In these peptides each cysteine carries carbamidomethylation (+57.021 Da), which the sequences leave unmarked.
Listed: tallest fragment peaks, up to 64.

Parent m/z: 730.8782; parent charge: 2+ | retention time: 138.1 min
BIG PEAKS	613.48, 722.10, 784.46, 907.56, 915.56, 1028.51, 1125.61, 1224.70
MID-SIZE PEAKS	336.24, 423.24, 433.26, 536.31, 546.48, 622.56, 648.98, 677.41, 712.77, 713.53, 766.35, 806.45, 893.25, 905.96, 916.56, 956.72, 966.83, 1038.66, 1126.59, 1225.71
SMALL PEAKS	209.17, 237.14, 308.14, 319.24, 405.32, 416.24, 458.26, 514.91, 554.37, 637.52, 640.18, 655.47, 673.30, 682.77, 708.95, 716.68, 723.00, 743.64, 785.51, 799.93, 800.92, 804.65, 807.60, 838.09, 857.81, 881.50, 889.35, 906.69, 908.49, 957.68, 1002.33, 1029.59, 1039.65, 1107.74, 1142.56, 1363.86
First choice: none found
Measured neutral mass: 1459.742 Da

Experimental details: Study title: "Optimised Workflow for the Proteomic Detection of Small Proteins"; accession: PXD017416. Sample from Bacillus subtilis subsp. subtilis str. 168. Recorded for this sample: strain: 168 trp+; material: cells; extract: trypsin digest; method: LTQ Orbitrap Elite, CID. Digested with trypsin. Fragmentation = CID. Fragment tolerance: 0.5 m/z.